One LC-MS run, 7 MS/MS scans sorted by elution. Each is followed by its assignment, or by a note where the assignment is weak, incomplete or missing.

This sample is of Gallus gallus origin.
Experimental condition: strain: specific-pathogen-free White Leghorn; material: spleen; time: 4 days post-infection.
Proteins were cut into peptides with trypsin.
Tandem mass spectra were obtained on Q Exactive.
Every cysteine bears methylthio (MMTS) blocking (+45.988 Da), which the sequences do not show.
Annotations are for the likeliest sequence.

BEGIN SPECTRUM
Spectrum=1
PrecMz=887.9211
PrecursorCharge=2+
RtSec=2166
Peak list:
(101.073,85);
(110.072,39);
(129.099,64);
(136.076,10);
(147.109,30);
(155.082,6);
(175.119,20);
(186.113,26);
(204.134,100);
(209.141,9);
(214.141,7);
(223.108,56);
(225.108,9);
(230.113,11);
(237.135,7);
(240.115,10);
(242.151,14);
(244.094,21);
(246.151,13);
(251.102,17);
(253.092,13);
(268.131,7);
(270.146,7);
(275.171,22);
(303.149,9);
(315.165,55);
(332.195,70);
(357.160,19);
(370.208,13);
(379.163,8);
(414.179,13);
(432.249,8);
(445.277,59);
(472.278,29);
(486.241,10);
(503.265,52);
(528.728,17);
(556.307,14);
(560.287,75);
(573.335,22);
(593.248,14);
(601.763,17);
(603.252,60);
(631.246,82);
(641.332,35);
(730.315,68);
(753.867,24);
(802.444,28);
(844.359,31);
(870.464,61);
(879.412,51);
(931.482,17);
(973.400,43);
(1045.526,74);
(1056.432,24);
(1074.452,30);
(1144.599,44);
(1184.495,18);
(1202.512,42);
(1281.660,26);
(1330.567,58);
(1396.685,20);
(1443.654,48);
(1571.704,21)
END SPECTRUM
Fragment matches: 204.134 y2 +GK; 332.195 y3 +Q; 445.277 y4 +L; 573.335 y5 +Q; 802.444 y7 +TQ; 931.482 y8 +E; 1045.526 y9 +N; 1144.599 y10 +V; 1281.660 y11 +H; 641.332 y11++; 1396.685 y12 +D; 251.102 b2 +SY; 379.163 b3 +Q; 631.246 b5 +DH; 730.315 b6 +V; 844.359 b7 +N; 973.400 b8 +E; 1074.452 b9 +T; 1202.512 b10 +Q; 601.763 b10++; 1330.567 b11 +Q; 1443.654 b12 +L; 1571.704 b13 +Q; 315.165 y3-NH3; 556.307 y5-NH3; 753.867 y13-H2O++; 1056.432 b9-H2O; 528.728 b9-H2O++; 1184.495 b10-H2O; 593.248 b10-NH3++; 223.108 a2; 603.252 a5; 879.412 prec-NH3++; 209.141 HV-CO internal; 230.113 TQ internal; 237.135 HV internal; 242.151 QL internal; 244.094 QD internal; 253.092 DH internal; 370.208 QQL internal; 110.072 H immonium; 136.076 Y immonium
Ranked matches: {"SYQDHVNETQQLQGK": "almost certain"}

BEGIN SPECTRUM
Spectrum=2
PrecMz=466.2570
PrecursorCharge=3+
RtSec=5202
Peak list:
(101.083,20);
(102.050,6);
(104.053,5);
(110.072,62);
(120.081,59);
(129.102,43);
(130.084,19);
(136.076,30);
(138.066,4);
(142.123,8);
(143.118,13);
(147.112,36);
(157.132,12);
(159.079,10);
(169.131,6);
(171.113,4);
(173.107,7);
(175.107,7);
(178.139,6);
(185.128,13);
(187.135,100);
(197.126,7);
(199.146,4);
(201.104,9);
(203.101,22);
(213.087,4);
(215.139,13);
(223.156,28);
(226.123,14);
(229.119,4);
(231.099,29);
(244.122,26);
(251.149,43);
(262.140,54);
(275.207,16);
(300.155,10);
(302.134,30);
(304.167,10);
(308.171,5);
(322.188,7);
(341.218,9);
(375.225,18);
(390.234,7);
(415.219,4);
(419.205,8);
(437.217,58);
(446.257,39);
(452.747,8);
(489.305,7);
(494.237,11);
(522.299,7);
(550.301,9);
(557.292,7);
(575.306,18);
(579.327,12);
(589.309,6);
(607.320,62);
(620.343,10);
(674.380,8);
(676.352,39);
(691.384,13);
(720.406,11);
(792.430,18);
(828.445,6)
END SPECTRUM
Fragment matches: 147.112 y1 +K; 262.140 y2 +D; 375.225 y3 +I; 446.257 y4 +A; 575.306 y5 +E; 676.352 y6 +T; 251.149 b2 +HL; 322.188 b3 +A; 437.217 b4 +D; 550.301 b5 +L; 607.320 b6 +G; 304.167 b6++; 720.406 b7 +L; 129.102 y1-H2O; 130.084 y1-NH3; 557.292 y5-H2O; 828.445 y8-H2O; 415.219 y8-NH3++; 419.205 b4-H2O; 589.309 b6-H2O; 223.156 a2; 579.327 a6; 143.118 LG-CO internal; 171.113 LG internal; 185.128 LA internal; 203.101 TE-CO internal; 213.087 TE-H2O internal; 215.139 LT internal; 229.119 DL internal; 231.099 TE internal; 300.155 LAD internal; 302.134 TEA internal; 110.072 H immonium
Ranked matches: {"HLADLGLTEAIDK as its M+1 isotope": "almost certain"}

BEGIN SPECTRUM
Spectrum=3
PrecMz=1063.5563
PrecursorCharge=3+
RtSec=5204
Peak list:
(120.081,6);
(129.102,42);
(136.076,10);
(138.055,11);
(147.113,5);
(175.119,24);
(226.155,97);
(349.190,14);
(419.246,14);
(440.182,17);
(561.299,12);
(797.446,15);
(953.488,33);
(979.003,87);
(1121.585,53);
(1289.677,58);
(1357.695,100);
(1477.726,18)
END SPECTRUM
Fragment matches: 175.119 y1 +R; 953.488 y8; 1121.585 y10 +PA; 561.299 y10++; 1289.677 y12 +PA; 979.003 y19++; 1357.695 y27++; 349.190 b7-H2O++; 226.155 PK internal; 120.081 F immonium
Ranked matches: {"FTPKPSGTLSSKPPGLDSTPAPAPWAAPQQR as its M+1 isotope": "about even"}

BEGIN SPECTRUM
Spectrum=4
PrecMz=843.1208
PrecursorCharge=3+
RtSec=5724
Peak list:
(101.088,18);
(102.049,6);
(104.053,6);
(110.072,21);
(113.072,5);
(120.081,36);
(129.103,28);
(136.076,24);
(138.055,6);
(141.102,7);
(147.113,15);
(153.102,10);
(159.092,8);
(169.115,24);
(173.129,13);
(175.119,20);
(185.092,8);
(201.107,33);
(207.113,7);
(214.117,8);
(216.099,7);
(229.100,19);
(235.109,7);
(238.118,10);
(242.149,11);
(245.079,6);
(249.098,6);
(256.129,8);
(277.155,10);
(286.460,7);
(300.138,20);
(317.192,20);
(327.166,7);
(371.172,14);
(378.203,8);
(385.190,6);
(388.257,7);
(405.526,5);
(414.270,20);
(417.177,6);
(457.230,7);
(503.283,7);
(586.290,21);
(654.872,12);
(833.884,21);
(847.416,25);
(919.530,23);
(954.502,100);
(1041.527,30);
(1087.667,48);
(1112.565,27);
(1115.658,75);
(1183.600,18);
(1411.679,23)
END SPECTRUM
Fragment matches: 175.119 y1 +R; 317.192 y3 +AA; 586.290 y6 +GPD; 954.502 y10; 1041.527 y11 +S; 1112.565 y12 +A; 1183.600 y13 +A; 1411.679 y15 +PM; 919.530 b9; 1115.658 b11 +PV; 385.190 y8-NH3++; 173.129 a2; 185.092 SP internal; 229.100 PM internal; 238.118 PAS-H2O internal; 256.129 PAS internal; 300.138 PMA internal; 327.166 AASP internal; 371.172 PMAA internal; 104.053 M immonium
Ranked matches: {"VTPRPLPASPVPMAASPASLGPDAAR as its M+1 isotope": "highly likely"}

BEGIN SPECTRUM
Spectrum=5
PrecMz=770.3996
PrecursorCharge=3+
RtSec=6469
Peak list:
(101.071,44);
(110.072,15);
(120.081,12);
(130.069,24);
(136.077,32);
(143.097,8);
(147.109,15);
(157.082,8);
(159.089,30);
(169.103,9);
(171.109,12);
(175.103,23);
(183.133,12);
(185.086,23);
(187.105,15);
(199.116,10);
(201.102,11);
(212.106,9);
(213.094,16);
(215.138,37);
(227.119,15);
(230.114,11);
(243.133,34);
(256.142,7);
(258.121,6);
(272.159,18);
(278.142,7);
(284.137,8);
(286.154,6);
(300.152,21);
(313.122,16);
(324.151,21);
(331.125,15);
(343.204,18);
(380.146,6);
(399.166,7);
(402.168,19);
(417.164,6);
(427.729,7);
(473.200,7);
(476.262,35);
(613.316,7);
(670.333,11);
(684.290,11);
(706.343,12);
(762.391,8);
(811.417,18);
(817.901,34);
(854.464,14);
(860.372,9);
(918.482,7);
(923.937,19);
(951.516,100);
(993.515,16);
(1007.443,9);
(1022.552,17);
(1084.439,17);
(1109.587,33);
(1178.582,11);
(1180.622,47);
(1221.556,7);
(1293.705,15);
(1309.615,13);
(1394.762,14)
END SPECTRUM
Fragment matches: 854.464 y7; 951.516 y8 +P; 476.262 y8++; 1022.552 y9 +A; 1109.587 y10 +S; 1180.622 y11 +A; 1293.705 y12 +I; 1394.762 y13 +T; 331.125 b3 +DSQ; 473.200 b5 +AA; 230.114 ASA internal; 272.159 IAS internal; 101.071 Q immonium; 110.072 H immonium; 120.081 F immonium
Ranked matches: {"DSQAAAELQTIASAPPQAHVFR as its M+1 isotope": "highly likely"}

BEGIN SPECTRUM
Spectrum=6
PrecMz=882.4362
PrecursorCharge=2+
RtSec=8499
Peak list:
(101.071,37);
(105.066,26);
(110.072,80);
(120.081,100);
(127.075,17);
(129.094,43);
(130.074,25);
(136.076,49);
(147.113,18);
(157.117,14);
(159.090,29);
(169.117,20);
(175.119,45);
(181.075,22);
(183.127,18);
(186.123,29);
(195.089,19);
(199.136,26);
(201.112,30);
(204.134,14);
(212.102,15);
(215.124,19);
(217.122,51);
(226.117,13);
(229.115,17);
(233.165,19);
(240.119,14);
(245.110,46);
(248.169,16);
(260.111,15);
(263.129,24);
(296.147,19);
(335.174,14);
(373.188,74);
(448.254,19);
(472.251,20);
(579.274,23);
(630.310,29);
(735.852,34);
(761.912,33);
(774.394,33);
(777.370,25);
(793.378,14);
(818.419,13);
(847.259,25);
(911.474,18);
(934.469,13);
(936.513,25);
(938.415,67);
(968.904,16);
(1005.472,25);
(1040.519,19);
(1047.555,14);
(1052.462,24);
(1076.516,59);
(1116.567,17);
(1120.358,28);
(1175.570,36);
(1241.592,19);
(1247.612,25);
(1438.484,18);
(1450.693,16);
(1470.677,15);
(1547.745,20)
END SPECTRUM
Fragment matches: no ion series assigned
Ranked matches: not identified

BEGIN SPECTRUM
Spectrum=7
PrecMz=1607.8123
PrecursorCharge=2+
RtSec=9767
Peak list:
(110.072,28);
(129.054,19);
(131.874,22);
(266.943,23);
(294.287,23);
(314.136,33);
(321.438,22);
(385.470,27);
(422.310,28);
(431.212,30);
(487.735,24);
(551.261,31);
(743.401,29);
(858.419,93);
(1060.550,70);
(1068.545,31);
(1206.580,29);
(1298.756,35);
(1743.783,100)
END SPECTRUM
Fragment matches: 551.261 y5; 1060.550 y10; 431.212 b4; 743.401 b7 +AQL; 858.419 b8 +D; 1068.545 b10 +PL; 314.136 b3-H2O; 110.072 H immonium
Ranked matches: {"GHHVAQLDPLGILDADLDSSVPADIITSTDK as its M+1 isotope": "about even"}